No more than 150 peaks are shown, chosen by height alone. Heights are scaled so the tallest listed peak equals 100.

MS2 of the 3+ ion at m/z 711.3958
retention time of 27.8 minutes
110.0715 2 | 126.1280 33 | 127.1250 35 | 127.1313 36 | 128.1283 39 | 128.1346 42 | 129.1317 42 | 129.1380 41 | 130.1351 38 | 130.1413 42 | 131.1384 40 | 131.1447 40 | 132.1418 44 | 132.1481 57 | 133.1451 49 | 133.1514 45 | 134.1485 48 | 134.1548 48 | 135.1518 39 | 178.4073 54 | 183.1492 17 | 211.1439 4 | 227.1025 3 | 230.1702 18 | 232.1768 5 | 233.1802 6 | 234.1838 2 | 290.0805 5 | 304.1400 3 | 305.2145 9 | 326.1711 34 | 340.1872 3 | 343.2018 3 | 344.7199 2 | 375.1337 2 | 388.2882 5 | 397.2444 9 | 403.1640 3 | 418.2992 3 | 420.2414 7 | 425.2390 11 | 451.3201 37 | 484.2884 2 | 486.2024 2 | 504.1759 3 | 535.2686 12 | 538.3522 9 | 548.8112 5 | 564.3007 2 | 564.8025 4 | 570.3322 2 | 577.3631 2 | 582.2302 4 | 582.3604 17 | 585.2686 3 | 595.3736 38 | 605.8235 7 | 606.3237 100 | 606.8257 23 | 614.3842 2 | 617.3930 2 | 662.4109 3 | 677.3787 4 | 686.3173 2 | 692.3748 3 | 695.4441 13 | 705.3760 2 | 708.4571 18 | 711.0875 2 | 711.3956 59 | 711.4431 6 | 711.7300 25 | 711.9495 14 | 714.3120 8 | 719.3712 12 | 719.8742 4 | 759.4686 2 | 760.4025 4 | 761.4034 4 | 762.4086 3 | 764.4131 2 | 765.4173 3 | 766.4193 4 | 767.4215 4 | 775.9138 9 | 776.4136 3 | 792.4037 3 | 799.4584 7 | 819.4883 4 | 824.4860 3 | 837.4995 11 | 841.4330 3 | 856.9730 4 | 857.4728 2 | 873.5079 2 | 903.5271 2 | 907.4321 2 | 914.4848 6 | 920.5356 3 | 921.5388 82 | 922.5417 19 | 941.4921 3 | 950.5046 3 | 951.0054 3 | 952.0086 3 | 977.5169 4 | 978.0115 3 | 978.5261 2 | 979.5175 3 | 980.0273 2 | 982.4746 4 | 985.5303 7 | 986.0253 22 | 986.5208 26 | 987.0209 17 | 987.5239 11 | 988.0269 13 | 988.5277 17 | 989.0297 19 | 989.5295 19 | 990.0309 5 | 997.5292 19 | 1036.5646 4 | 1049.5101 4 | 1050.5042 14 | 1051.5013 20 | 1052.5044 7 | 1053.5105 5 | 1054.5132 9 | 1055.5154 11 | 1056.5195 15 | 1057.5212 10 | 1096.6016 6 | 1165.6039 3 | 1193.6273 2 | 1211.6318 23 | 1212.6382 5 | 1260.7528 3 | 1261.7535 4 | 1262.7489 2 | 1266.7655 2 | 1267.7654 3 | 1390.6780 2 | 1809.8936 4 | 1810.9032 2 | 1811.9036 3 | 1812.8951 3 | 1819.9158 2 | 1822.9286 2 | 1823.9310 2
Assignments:
y1+	451.32
y2+	582.36
y3+	695.44
y4+	824.49
y5+	921.54
y6+	1036.56
y7+	1165.60
y8++	799.46
y9++	856.97
b1+	420.24
b2+	535.27
b3++	484.29
b4++	548.81
b5+	1211.63
b5++	606.32
b7++	719.37
b8++	775.91
b9++	841.43
y5-H2O+	903.53
b5-H2O+	1193.63
parent+++	711.40
int(PEL)	340.19
int(DK[TMTpro]E)	677.38
int(DK[TMTpro]ED)	792.40
whole tag	305.21
tag reporter	126.13
tag reporter	127.13
tag reporter	127.13
tag reporter	128.13
tag reporter	128.13
tag reporter	129.13
tag reporter	129.14
tag reporter	130.14
tag reporter	130.14
tag reporter	131.14
tag reporter	131.14
tag reporter	132.14
tag reporter	132.15
tag reporter	133.15
tag reporter	133.15
tag reporter	134.15
tag reporter	134.15
tag reporter	135.15
b5++ 13C	606.83
parent+++ 13C	711.73
b7++ 13C	719.87
b8++ 13C	776.41
y9++ 13C	857.47
y5+ 13C	922.54
b5+ 13C	1212.64
Candidates:
* [TMTpro]-DDK[TMTpro]EDPELMK[TMTpro] | confident, 99%
PTMs: a TMTpro tag on the N-terminus, a TMTpro tag on K3 and a TMTpro tag on K10 | Formula: C74[13C]21H157N15[15N]6O30S | Calculated mass: 2131.1653 Da | Error: +0.1 ppm | Matched intensity: 64% | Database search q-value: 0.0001 | Protein: Myelin transcription factor 1 (MYT1, Q01538) | Protein positions: 883-892 | Species: Homo sapiens

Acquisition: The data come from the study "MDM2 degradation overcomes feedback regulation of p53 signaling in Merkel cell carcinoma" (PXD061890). The sample material stems from Homo sapiens. Cleavage enzyme: trypsin. Data were collected with HCD fragmentation on Orbitrap Fusion Lumos.